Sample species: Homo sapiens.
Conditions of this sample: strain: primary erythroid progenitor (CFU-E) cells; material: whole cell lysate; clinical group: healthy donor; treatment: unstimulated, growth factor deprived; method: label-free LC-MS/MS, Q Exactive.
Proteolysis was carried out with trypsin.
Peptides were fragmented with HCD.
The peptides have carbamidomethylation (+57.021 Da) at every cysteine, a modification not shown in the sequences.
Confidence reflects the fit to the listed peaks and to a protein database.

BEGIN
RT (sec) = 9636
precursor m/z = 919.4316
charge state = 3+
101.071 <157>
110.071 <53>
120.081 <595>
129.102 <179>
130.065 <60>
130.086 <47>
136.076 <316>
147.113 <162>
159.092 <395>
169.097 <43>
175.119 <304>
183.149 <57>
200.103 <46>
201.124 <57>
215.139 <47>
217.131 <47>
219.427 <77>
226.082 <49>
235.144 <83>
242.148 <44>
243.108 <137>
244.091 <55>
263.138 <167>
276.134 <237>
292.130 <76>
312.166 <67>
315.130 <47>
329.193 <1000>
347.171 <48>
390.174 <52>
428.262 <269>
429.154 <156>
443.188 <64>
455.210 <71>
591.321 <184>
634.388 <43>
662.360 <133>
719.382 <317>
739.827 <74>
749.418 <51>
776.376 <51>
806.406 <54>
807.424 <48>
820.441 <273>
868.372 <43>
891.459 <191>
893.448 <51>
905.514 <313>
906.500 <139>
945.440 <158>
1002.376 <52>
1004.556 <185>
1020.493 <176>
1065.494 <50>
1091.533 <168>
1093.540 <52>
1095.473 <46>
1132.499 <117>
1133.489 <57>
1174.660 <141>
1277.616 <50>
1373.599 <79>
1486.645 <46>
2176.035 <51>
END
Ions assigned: {"101.071": "a1", "120.081": "immonium F", "136.076": "immonium Y", "159.092": "immonium W", "175.119": "y1", "200.103": "internal AQ", "226.082": "b2-H2O", "235.144": "internal YV-CO", "244.091": "b2", "263.138": "internal YV", "276.134": "internal FQ", "292.130": "internal GAY", "312.166": "y3-NH3", "315.130": "b3", "329.193": "y3", "347.171": "internal FQA", "428.262": "y4", "443.188": "b4", "591.321": "y5", "662.360": "y6", "719.382": "y7", "820.441": "y8", "891.459": "y9", "1002.376": "b9-NH3", "1020.493": "y10", "1091.533": "y11", "1132.499": "b10", "1277.616": "y12"}
Matches:
* QDAQQEDFGIFQAWAEATGAYVPGR with an M+1 precursor 0.90
Modified residues: none | Theoretical neutral mass: 2754.2674 Da | Cleavages seen: 15 of 24 | Source protein: Interferon regulatory factor 3 (IRF3, Q14653) | Position in protein: 44-68 | Species: Homo sapiens | Neutral mass: 2755.273 Da (M+1 peak)